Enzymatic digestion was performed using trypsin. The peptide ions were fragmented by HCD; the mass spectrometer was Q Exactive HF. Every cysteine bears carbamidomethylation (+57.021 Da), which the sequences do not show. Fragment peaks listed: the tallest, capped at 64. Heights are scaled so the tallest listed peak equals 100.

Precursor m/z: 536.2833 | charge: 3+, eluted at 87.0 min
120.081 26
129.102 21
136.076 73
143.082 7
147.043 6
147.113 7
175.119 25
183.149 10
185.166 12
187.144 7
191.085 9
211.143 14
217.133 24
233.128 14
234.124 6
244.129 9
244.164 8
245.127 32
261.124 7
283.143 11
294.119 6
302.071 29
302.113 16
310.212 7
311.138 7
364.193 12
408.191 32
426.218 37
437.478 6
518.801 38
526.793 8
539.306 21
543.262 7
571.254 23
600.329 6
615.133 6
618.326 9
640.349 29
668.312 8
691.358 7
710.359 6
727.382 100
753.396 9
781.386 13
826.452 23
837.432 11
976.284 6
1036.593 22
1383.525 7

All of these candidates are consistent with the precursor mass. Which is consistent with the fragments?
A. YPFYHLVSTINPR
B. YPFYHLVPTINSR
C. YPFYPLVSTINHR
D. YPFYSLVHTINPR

C. The counts of b and y ions that match are 7 for A, 7 for B, 15 for C and 7 for D.

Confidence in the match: 99%
Explained peaks: y1 (175.119), y3 (426.218), y4 (539.306), y5 (640.349), y6 (727.382), y6(2+) (364.193), y7 (826.452), y9 (1036.593), y9(2+) (518.801), y10(2+) (600.329), b2 (261.124), b3 (408.191), b4 (571.254), b5 (668.312), b6 (781.386), y6-NH3 (710.359), a2 (233.128), a4 (543.262), a6 (753.396), internal PL-CO (183.149), internal PL (211.143), internal PF-CO (217.133), internal PF (245.127), internal FY-CO (283.143), internal PLV (310.212), internal FY (311.138), internal PFYPL (618.326), imm F (120.081), imm Y (136.076)